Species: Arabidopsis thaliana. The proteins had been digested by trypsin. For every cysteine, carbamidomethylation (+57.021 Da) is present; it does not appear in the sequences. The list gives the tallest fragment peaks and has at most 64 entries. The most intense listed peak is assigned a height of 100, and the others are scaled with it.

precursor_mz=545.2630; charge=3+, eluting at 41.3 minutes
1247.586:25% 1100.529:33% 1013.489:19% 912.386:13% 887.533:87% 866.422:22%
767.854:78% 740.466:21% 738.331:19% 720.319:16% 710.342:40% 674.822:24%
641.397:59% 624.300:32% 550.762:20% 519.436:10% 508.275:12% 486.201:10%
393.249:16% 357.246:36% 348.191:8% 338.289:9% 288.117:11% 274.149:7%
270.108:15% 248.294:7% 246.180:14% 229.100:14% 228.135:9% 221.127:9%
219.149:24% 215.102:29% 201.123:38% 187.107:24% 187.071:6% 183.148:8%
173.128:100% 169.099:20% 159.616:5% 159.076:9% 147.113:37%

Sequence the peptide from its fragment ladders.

The precursor has m/z 545.2630 and charge 3+, which gives a neutral mass of 1632.767 Da.

Starting from water plus a proton (19.018), the y series reads from the C-terminus:
y1 147.113: +128.095 = K
y2 246.180: +99.067 = V
y3 393.249: +147.069 = F
y4 508.275: +115.026 = D
y6 738.331: +230.056 = perhaps D + D
y7 866.422: +128.091 = K
y8 1013.489: +147.067 = F
y9 1100.529: +87.040 = S
y10 1247.586: +147.057 = F
Subtracting the last y ion from MH+: 386.19 = unidentified residues

Sequence with mass gaps: (386.19 Da)FSFK(230.056 Da)DFVK.

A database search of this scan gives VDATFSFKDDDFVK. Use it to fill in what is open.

386.19 = VDAT (calculated 386.180)
230.056 = DD (calculated 230.054)
The peptide's calculated mass is 1632.767 Da.

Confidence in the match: 99%
Assignments: 147.113 y1; 159.076 int. DA-CO; 187.071 int. DA; 187.107 a2; 215.102 b2; 246.180 y2; 270.108 int. DAT-H2O; 288.117 int. DAT; 393.249 y3; 508.275 y4; 550.762 y9++; 624.300 y10++; 674.822 y11++; 710.342 y12++; 720.319 y6-H2O; 738.331 y6; 767.854 y13++; 866.422 y7; 1013.489 y8; 1100.529 y9; 1247.586 y10